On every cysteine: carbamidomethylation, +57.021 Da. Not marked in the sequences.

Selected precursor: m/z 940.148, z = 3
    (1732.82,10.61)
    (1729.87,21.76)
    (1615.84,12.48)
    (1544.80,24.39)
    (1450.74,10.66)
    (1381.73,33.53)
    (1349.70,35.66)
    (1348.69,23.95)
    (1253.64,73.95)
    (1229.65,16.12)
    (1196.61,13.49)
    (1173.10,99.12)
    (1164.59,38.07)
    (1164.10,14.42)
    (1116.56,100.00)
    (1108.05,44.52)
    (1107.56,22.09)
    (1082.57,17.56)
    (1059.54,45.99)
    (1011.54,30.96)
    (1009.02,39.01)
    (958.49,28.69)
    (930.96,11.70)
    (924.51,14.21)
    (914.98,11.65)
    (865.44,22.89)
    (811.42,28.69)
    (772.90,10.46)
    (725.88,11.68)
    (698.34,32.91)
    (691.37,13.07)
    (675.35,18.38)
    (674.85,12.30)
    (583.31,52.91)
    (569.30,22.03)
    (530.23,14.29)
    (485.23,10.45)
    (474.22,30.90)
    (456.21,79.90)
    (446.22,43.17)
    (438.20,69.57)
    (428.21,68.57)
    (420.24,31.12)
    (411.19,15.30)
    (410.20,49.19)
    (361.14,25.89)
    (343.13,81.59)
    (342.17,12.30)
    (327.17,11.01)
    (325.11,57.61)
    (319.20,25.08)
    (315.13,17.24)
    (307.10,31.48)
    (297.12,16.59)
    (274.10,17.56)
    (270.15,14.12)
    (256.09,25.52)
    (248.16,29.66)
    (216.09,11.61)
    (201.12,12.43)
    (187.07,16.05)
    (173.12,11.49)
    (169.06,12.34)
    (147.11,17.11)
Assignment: EGSSIINTTSVNAYKGNASLLDYTATK - 99%
Formula: C121H196N32O45
Theoretical neutral mass: 2817.4032 Da
Intensity explained: 66%
Backbone bonds with an ion: 22 of 26
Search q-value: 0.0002
Neutral mass: 2817.422 Da
Order not fixed by the main ion series: E1-S3, A25-K27
Peaks accounted for: y(21)^2+ 1116.56; y(22)^2+ 1173.10; b(4)-H2O 343.13; b(5)-H2O 456.21; y(12) 1253.64; y(5) 583.31; y(20)^2+ 1059.54; y(21)-NH3^2+ 1108.05; a(5) 446.22; y(19)^2+ 1009.02; y(22)-NH3^2+ 1164.59; y(13) 1381.73; y(6) 698.34; y(4) 420.24; y(9) 1011.54; b(5) 474.22; y(7) 811.42; y(18)^2+ 958.49; b(4) 361.14; b(3)-H2O 256.09; y(3) 319.20; y(14) 1544.80; y(16)^2+ 865.44; y(21)-H2O^2+ 1107.56; b(6)-H2O 569.30; y(16) 1729.87; b(3) 274.10; y(10) 1082.57; y(23)^2+ 1229.65; y(22)-H2O^2+ 1164.10; y(8) 924.51; y(11) 1196.61; y(13)^2+ 691.37; y(15) 1615.84; y(17)^2+ 914.98; y(14)^2+ 772.90

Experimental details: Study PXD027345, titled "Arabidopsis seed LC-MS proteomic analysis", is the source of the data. The material is from Arabidopsis thaliana. Conditions of this sample: strain: Columbia-0; material: germinating seeds; genotype: wild type; extract: total protein, chloroform/methanol precipitation, tryptic digest. Proteolytic enzyme: trypsin. How were the spectra acquired? On Q Exactive HF, using HCD.